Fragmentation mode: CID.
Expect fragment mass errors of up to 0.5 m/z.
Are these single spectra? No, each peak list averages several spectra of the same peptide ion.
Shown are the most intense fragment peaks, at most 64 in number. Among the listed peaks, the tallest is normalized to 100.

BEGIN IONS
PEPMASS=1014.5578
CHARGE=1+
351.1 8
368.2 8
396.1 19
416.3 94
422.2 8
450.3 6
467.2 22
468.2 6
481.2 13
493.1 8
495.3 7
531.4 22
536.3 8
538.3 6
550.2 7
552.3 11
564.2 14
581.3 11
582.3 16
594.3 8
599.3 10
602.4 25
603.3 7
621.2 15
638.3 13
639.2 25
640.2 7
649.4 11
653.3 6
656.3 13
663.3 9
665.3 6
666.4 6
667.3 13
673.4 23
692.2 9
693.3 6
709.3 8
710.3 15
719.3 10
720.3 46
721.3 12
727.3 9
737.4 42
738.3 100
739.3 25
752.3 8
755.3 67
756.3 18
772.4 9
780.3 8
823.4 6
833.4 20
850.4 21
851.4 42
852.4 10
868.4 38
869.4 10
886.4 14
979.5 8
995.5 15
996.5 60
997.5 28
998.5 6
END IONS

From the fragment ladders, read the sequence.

Taking the precursor at m/z 1014.5578 with its charge of 1+, we get a neutral mass of 1013.551 Da.

y series from the C-terminal end, starting value H2O + H+ (19.018):
y(n) 416.3: +397.3 = a gap, left open
y(n) 531.4: +115.1 = D
y(n) 602.4: +71.0 = A
y(n) 673.4: +71.0 = A
y(n) 772.4: +99.0 = V
y(n) 886.4: +114.0 = N
From the end of the y ladder to the whole peptide (MH+): 128.2 = a gap that may be K/Q, or A + G (this step gives no order)

b-ion ladder, read starting at the N-terminus, from a single proton (1.007):
b(n) 599.3: +598.3 = a gap, left open
b(n) 656.3: +57.0 = G
b(n) 755.3: +99.0 = V
b(n) 868.4: +113.1 = L/I
From: last b ion; to: whole peptide (MH+ - H2O); difference: 128.1 = K/Q

These steps get as far as <128.2>NVAADGVL(K/Q), leaving the gaps open. I and L are not distinguished.

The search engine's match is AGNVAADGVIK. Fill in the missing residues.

128.2: AG, 128.059 by calculation
Calculated mass 1013.551 Da; observed 1013.551 Da.

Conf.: 0.99
Fragment annotation: 416.3 y4; 531.4 y5; 581.3 b7-H2O; 599.3 b7; 602.4 y6; 603.3 y6+i; 638.3 b8-H2O; 656.3 b8; 673.4 y7; 727.3 a9; 737.4 b9-H2O; 755.3 b9; 756.3 b9+i; 772.4 y8; 850.4 b10-H2O; 851.4 b10-NH3; 852.4 b10-NH3+i; 868.4 b10; 869.4 b10+i; 886.4 y9; 996.5 p-H2O